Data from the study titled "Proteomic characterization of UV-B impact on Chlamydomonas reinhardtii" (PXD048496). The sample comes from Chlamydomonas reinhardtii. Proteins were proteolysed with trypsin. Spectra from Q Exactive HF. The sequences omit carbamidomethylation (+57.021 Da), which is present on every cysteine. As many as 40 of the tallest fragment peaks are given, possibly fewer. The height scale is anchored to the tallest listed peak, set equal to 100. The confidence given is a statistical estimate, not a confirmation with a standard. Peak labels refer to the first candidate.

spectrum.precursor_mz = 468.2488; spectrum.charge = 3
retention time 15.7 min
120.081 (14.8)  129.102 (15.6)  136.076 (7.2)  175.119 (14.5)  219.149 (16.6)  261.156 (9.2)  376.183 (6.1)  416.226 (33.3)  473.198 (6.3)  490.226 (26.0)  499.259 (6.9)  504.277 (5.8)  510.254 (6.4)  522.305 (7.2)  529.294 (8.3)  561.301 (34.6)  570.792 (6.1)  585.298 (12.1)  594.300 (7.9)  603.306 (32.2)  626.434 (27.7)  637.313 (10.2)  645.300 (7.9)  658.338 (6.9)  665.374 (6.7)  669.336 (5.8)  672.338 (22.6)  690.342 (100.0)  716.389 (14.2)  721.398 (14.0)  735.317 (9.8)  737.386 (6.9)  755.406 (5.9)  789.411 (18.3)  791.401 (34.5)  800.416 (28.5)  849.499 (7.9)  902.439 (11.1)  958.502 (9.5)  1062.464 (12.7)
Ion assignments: 261.16 y_2+ +NK; 376.18 y_3+ +D; 490.23 y_4+ +N; 603.31 y_5+ +L; 716.39 y_6+ +L; 129.10 b_2++ +KK; 473.20 y_4-NH3+; 585.30 y_5-H2O+; 669.34 b_5-H2O+
Proposed peptide: KKDWELLNDNK
Est. probability: 0.99
PTMs: none; Calculated monoisotopic mass: 1401.7252 Da; Mass error: -0.5 ppm; Bond coverage: 6 of 10; Species: Chlamydomonas reinhardtii; Order not fixed by the main ion series: D3-E5, N10-K11